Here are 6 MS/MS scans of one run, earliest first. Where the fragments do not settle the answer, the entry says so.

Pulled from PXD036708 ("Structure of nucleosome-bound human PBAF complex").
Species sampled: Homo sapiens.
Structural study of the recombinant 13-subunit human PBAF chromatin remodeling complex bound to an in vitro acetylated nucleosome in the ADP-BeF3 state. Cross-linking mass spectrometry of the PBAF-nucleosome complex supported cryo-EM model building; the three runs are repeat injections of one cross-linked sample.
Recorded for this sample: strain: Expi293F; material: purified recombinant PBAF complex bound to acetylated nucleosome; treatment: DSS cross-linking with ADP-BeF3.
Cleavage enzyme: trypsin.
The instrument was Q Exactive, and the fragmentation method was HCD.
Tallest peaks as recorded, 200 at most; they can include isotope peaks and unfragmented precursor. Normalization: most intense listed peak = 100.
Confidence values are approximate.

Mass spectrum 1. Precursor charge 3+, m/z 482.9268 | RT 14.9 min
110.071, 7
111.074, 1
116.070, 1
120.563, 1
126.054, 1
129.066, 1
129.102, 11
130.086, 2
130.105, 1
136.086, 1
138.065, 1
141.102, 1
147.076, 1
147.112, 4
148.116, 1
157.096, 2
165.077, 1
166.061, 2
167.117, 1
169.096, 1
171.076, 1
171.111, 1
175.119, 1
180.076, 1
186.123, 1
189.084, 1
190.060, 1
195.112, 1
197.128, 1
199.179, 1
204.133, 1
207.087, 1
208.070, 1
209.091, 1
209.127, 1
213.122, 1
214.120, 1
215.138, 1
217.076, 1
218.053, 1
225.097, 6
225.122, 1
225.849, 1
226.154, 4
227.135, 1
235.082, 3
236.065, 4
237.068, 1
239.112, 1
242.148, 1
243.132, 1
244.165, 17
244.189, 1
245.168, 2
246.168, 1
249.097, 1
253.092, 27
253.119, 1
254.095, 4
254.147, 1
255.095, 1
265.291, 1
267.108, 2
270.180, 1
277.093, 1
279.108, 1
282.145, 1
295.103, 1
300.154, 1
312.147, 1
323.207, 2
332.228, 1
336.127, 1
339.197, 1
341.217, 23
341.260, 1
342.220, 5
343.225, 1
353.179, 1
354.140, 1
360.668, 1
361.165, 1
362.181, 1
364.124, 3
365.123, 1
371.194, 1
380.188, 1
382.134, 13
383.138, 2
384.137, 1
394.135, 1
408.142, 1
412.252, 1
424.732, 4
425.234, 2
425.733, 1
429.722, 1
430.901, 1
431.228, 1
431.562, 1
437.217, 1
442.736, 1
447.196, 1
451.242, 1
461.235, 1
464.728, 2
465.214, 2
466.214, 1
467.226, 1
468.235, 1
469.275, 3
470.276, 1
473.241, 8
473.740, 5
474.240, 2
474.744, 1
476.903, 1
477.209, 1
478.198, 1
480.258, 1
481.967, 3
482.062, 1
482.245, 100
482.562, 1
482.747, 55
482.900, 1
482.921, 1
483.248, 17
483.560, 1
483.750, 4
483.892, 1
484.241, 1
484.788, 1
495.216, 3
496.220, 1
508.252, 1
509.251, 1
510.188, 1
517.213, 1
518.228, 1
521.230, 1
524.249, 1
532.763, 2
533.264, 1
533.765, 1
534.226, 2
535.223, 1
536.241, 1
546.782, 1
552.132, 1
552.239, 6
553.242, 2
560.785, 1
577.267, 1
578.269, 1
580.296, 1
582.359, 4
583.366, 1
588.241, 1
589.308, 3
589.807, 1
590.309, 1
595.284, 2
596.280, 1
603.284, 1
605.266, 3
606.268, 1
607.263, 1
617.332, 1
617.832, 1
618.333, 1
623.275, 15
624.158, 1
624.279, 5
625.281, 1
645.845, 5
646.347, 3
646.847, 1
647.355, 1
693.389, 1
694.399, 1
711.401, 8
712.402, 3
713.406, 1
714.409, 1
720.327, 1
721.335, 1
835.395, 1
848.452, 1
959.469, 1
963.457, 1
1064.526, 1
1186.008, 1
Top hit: GVLLTDGSEKDK(cam)K
Probability correct: 0.45
Peak identities:
129.102 a2
130.086 y1-NH3
130.105 a2 13C
147.112 y1
148.116 y1 13C
157.096 b2
270.180 b3
332.228 y2
424.732 y7++
425.234 y7++ 13C
425.733 y7++ 13C2
430.901 y11+++
524.249 y9-NH3++
532.763 y9++
533.264 y9++ 13C
533.765 y9++ 13C2
580.296 y10-H2O++
589.308 y10++
589.807 y10++ 13C
590.309 y10++ 13C2
645.845 y11++
646.347 y11++ 13C
646.847 y11++ 13C2
848.452 y7
1064.526 y9

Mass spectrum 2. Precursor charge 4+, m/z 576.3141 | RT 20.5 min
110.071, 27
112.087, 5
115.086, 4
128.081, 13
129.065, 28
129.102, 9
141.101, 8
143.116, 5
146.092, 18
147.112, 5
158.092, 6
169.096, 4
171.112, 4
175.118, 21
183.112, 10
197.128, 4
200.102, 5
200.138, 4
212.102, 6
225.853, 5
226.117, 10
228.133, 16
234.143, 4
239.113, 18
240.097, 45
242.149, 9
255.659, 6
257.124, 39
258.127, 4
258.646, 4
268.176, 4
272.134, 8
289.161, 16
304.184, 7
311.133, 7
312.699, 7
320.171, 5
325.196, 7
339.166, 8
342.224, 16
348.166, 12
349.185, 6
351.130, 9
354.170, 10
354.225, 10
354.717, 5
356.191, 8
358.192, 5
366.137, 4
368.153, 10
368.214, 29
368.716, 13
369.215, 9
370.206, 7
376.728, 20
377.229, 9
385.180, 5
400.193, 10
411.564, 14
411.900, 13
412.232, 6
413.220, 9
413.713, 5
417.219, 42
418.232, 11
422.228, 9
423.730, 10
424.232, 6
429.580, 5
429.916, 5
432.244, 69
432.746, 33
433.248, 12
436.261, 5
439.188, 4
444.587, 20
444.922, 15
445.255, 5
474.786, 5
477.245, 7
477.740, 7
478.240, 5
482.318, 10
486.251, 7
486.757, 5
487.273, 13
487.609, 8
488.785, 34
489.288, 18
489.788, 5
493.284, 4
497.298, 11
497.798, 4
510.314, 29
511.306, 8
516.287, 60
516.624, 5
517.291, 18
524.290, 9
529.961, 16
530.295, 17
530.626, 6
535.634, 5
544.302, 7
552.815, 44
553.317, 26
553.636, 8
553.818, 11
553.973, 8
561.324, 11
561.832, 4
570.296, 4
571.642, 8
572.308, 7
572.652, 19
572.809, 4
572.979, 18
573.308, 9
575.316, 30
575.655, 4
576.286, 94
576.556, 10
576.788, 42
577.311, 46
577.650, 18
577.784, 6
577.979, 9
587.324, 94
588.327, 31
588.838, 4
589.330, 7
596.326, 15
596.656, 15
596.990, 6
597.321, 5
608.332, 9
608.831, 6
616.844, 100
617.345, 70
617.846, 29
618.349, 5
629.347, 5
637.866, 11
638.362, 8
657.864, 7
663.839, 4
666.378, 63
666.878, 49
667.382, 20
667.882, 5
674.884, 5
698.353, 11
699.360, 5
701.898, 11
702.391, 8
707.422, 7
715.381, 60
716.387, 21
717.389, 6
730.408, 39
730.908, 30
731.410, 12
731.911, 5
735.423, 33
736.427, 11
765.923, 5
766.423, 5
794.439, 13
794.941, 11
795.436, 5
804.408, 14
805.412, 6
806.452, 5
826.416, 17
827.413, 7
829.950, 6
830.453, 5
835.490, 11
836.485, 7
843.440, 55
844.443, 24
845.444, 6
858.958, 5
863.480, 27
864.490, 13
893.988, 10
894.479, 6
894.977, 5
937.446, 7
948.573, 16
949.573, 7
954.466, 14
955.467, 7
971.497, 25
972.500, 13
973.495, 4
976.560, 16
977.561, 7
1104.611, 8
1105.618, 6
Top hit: (cam)-KRPAPQQIQQVQQQAVQNR
Probability correct: 0.60
Other candidates: K(cam)RPAPQQIQQVQQQAVQNR (confidence 0.10)
The fragments leave the site open.
Peak identities (first sequence):
112.087 R-NH3 immonium
141.101 int(PA-CO)
143.116 int(AV-CO)
158.092 y1-NH3
169.096 int(PA)
171.112 int(AV)
175.118 y1
200.102 int(QA)
200.138 int(QV-CO)
226.117 int(PQ)
228.133 int(QV)
242.149 int(QI)
255.659 b4++
257.124 int(QQ)
258.127 int(QQ) 13C
258.646 y4++
272.134 y2-NH3
289.161 y2
304.184 b5++
325.196 b2-NH3
342.224 b2
356.191 int(QQV)
358.192 y6++
368.214 b6++
368.716 b6++ 13C
369.215 b6++ 13C2
370.206 int(QQI)
385.180 int(QQQ)
400.193 y3-NH3
411.564 b10+++
411.900 b10+++ 13C
412.232 b10+++ 13C2
413.713 y7-NH3++
417.219 y3
422.228 y7++
423.730 b7-NH3++
424.232 b7-NH3++ 13C
432.244 b7++
432.746 b7++ 13C
433.248 b7++ 13C2
444.587 b11+++
444.922 b11+++ 13C
445.255 b11+++ 13C2
477.740 y8-NH3++
478.240 y8-NH3++ 13C
482.318 a4
486.251 y8++
486.757 y8++ 13C
487.273 b12+++
487.609 b12+++ 13C
488.785 b8++
489.288 b8++ 13C
489.788 b8++ 13C2
493.284 b4-NH3
510.314 b4
516.287 y4
517.291 y4 13C
529.961 b13+++
530.295 b13+++ 13C
530.626 b13+++ 13C2
544.302 b9-NH3++
552.815 b9++
553.317 b9++ 13C
553.818 b9++ 13C2
570.296 y5-NH3
572.652 b14+++
587.324 y5
588.327 y5 13C
589.330 y5 13C2
596.326 b15+++
596.656 b15+++ 13C
596.990 b15+++ 13C2
597.321 b15+++ 13C3
608.332 b10-NH3++
608.831 b10-NH3++ 13C
616.844 b10++
617.345 b10++ 13C
617.846 b10++ 13C2
618.349 b10++ 13C3
629.347 b16+++
657.864 b11-NH3++
663.839 y11++
666.378 b11++
666.878 b11++ 13C
667.382 b11++ 13C2
667.882 b11++ 13C3
698.353 y6-NH3
699.360 y6-NH3 13C
715.381 y6
716.387 y6 13C
717.389 y6 13C2
730.408 b12++
730.908 b12++ 13C
731.410 b12++ 13C2
731.911 b12++ 13C3
735.423 b6
736.427 b6 13C
794.439 b13++
794.941 b13++ 13C
795.436 b13++ 13C2
826.416 y7-NH3
827.413 y7-NH3 13C
835.490 a7
843.440 y7
844.443 y7 13C
845.444 y7 13C2
863.480 b7
864.490 b7 13C
893.988 b15++
948.573 a8
949.573 a8 13C
954.466 y8-NH3
955.467 y8-NH3 13C
971.497 y8
972.500 y8 13C
973.495 y8 13C2
976.560 b8
977.561 b8 13C

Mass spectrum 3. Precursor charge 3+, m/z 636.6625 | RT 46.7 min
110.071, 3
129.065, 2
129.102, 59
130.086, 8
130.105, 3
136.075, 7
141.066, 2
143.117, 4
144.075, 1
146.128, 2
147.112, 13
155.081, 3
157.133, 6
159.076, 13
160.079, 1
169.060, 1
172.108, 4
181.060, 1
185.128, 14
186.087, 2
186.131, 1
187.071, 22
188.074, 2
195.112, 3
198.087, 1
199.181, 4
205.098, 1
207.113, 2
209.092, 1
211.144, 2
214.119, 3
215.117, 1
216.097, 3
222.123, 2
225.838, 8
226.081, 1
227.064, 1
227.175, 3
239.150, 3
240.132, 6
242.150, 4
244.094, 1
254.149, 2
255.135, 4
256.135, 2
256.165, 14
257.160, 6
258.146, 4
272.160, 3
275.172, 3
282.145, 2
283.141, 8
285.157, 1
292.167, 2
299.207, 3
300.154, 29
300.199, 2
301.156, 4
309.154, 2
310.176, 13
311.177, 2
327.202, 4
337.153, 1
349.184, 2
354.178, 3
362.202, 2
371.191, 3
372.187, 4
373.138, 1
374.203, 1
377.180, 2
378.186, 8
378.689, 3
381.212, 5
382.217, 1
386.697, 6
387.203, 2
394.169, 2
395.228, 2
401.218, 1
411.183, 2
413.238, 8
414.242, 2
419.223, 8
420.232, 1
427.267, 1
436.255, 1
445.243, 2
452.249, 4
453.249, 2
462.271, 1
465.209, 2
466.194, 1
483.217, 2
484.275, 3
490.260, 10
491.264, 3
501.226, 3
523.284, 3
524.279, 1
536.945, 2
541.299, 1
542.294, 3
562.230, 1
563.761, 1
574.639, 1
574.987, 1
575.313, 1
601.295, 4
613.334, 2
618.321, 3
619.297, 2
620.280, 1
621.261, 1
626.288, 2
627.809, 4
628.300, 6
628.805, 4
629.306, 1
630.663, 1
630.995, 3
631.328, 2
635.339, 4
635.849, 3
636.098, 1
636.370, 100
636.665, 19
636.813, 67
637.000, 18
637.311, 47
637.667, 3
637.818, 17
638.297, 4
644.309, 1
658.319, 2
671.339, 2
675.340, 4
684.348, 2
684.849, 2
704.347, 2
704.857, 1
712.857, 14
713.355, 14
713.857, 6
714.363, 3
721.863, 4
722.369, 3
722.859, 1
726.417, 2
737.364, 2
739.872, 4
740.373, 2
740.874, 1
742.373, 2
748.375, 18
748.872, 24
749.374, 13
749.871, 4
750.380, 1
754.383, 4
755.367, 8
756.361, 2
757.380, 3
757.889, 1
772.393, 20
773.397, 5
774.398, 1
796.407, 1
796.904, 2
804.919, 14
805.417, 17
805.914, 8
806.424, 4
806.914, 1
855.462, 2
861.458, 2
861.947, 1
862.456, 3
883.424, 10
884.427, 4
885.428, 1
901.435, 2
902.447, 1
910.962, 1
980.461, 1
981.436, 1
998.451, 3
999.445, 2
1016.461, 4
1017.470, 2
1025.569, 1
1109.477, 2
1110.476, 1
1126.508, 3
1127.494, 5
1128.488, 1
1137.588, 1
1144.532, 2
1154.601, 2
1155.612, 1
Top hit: unknown

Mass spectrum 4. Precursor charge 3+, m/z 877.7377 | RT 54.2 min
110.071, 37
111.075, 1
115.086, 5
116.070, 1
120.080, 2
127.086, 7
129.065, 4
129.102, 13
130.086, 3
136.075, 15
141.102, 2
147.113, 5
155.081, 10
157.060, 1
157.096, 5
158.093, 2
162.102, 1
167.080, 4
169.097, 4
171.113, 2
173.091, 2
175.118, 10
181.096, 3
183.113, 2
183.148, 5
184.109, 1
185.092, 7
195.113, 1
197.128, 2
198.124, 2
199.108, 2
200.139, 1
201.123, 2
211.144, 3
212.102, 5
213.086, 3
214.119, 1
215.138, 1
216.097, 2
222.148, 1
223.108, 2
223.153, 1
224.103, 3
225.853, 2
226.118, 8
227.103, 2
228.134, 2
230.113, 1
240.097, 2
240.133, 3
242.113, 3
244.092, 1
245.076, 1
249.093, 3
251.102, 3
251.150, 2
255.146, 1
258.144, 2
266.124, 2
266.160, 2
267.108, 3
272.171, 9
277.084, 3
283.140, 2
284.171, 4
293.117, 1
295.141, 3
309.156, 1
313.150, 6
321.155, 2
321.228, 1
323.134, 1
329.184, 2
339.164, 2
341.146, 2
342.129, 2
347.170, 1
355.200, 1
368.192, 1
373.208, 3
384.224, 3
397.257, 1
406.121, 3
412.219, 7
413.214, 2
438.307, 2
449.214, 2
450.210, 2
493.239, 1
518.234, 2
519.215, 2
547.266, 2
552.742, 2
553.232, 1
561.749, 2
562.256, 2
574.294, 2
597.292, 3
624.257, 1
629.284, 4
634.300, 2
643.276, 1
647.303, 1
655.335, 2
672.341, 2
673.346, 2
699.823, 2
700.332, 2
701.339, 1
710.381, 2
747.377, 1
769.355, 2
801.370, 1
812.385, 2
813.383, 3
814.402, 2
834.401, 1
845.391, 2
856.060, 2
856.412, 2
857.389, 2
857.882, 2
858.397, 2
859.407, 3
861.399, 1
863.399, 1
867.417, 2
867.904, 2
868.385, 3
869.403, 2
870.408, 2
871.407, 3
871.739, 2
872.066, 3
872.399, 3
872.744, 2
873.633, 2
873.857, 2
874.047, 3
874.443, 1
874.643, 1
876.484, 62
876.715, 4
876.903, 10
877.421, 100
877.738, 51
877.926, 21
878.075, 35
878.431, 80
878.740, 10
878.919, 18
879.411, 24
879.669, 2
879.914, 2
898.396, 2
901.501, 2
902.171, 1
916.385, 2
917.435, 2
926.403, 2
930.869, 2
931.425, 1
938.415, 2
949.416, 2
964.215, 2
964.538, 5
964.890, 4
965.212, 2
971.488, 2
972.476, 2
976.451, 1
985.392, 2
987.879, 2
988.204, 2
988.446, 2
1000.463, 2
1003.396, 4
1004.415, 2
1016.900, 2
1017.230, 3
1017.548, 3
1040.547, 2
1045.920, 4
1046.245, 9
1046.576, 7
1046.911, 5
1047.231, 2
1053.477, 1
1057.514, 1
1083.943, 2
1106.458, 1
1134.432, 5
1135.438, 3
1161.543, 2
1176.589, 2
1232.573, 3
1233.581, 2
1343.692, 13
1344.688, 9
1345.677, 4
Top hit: M(ox)EEILHEHSYIAEDYVEELHK as its M+1 isotope
Probability correct: 0.85
Molecular formula: C116H172N28O40S | Theoretical neutral mass: 2629.2006 Da | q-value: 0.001 | Protein: Actin-related protein 5 (ACTR5, Q9H9F9) | Position in protein: 242-262
Peak identities:
110.071 H immonium
111.075 H immonium 13C
129.102 y1-H2O
130.086 y1-NH3
136.075 Y immonium
147.113 y1
213.086 b2-CH4SO
249.093 a2
266.160 y2-H2O
277.084 b2
284.171 y2
342.129 b3-CH4SO
397.257 y3
406.121 b3
518.234 b8++
519.215 b4
552.742 b9-H2O++
561.749 b9++
562.256 b9++ 13C
643.276 b10++
655.335 y5
699.823 b11++
769.355 b6
834.401 b7-CH4SO
857.389 b14++
858.397 y14-NH3++
871.407 precursor-H2O+++
871.739 precursor-H2O+++ 13C
872.066 precursor-H2O+++ 13C2
872.399 precursor-H2O+++ 13C3
898.396 b7
931.425 y15++
988.446 b16++
1161.543 y9
1232.573 y10
1233.581 y10 13C

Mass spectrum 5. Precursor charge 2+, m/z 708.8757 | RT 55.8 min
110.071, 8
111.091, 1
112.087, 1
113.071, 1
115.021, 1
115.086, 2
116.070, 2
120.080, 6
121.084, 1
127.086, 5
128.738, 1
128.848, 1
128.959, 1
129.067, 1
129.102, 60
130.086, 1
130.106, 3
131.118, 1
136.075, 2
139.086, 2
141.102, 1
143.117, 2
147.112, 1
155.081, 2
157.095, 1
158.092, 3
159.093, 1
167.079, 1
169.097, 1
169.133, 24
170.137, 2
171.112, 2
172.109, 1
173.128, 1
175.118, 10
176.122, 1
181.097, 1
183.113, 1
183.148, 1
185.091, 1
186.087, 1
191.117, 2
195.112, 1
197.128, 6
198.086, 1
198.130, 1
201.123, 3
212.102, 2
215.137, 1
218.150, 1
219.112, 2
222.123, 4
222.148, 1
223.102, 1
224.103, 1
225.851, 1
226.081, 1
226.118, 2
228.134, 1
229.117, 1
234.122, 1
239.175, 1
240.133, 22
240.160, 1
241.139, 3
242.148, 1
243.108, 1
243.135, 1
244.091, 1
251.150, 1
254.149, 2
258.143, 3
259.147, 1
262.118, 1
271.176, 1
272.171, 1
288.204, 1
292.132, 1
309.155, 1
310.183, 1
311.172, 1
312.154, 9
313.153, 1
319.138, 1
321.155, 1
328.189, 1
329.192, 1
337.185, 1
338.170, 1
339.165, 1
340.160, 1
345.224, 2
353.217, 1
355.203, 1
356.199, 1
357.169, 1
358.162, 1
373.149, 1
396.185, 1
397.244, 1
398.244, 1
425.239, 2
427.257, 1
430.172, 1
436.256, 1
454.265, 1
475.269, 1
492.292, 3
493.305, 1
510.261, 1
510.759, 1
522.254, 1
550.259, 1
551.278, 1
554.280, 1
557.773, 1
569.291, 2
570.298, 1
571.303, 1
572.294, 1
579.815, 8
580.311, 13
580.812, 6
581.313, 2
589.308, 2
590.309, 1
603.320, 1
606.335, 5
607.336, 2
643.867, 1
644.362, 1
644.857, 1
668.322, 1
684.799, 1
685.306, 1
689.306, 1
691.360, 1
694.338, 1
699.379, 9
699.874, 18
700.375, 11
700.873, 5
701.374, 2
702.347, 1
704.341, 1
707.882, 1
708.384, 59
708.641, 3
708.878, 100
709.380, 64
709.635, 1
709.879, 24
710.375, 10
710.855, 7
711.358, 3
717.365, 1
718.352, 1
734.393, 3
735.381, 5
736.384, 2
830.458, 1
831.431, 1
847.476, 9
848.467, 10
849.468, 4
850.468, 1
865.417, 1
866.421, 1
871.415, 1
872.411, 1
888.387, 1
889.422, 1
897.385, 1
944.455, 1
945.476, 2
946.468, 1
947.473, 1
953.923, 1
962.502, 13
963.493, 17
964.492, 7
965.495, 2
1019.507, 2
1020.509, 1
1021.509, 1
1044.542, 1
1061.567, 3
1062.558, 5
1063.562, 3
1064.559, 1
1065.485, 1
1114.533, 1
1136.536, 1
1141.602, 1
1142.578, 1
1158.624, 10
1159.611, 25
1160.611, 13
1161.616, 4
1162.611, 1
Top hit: EKPVDLQ(deam)NFGLR
Probability correct: 0.95
Molecular formula: C63H101N17O20 | Theoretical neutral mass: 1415.7409 Da | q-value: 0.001 | Protein: SWI/SNF complex subunit SMARCC1 (SMARCC1, Q92922) | Position in protein: 591-602
Peak identities:
112.087 R-NH3 immonium
120.080 F immonium
121.084 F immonium 13C
143.117 int(GL-CO)
158.092 y1-NH3
169.133 int(PV-CO)
170.137 int(PV-CO) 13C
171.112 int(GL)
175.118 y1
176.122 y1 13C
197.128 int(PV)
198.130 int(PV) 13C
201.123 int(DL-CO)
215.137 int(LQ(deam)-CO)
229.117 int(DL)
234.122 int(NF-CO)
240.133 b2-H2O
241.139 b2-H2O 13C
243.135 int(LQ(deam))
244.091 int(Q(deam)N)
258.143 b2
259.147 b2 13C
262.118 int(NF)
271.176 y2-NH3
288.204 y2
312.154 int(PVD)
319.138 int(NFG)
328.189 int(VDL)
337.185 b3-H2O
338.170 b3-NH3
345.224 y3
355.203 b3
358.162 int(DLQ(deam))
425.239 int(PVDL)
436.256 b4-H2O
454.265 b4
475.269 y4-NH3
492.292 y4
551.278 b5-H2O
554.280 int(PVDLQ(deam))
569.291 b5
570.298 b5 13C
571.303 y10-H2O++
580.311 y10++
580.812 y10++ 13C
581.313 y10++ 13C2
589.308 y5-NH3
590.309 y5-NH3 13C
606.335 y5
607.336 y5 13C
644.362 y11++
668.322 int(PVDLQ(deam)N)
699.874 precursor-H2O++
700.375 precursor-H2O++ 13C
700.873 precursor-H2O++ 13C2
701.374 precursor-H2O++ 13C3
708.878 precursor++
709.380 precursor++ 13C
709.879 precursor++ 13C2
710.375 precursor++ 13C3
718.352 y6-NH3
735.381 y6
736.384 y6 13C
831.431 y7-NH3
848.467 y7
849.468 y7 13C
850.468 y7 13C2
945.476 y8-H2O
963.493 y8
964.492 y8 13C
965.495 y8 13C2
1044.542 y9-H2O
1062.558 y9
1063.562 y9 13C
1064.559 y9 13C2
1141.602 y10-H2O
1142.578 y10-NH3
1159.611 y10
1160.611 y10 13C
1161.616 y10 13C2
1162.611 y10 13C3

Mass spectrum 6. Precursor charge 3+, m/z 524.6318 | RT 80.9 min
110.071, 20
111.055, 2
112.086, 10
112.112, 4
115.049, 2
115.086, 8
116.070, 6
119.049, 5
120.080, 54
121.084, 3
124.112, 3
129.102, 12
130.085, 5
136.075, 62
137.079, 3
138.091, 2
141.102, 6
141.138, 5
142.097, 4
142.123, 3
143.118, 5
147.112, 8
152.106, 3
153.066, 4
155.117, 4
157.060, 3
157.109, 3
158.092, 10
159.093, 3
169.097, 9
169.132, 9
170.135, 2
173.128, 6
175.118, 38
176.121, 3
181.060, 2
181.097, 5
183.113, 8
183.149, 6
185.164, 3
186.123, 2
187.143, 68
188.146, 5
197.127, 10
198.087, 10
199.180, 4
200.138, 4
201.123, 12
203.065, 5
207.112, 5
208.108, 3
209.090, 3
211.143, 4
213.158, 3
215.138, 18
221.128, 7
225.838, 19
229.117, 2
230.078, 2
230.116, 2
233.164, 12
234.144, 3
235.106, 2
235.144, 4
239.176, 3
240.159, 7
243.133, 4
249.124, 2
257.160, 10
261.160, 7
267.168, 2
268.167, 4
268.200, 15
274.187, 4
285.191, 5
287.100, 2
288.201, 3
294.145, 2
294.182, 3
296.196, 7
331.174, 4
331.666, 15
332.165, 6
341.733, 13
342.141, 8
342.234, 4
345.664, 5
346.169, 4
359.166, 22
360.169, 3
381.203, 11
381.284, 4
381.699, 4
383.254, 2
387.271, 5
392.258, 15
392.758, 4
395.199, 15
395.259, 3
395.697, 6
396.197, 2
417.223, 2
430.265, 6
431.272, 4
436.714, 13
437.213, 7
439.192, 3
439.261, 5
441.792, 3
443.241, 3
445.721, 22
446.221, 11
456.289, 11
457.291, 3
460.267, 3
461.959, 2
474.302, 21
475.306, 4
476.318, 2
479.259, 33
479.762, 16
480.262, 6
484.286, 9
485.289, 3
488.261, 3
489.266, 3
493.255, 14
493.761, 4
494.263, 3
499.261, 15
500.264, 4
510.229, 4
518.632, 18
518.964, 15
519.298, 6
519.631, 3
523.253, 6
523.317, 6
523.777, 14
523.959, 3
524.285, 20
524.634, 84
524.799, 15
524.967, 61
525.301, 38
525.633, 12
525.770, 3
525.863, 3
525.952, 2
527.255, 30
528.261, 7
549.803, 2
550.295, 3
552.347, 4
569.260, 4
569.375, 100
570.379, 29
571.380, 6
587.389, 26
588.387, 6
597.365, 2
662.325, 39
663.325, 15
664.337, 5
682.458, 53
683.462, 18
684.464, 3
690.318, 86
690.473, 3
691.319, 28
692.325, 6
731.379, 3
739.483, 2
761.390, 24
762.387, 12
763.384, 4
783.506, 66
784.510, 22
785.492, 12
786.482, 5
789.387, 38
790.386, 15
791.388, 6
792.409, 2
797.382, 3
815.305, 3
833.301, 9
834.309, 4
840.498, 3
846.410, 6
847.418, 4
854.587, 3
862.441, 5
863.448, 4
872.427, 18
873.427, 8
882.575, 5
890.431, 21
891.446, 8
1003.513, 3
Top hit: none found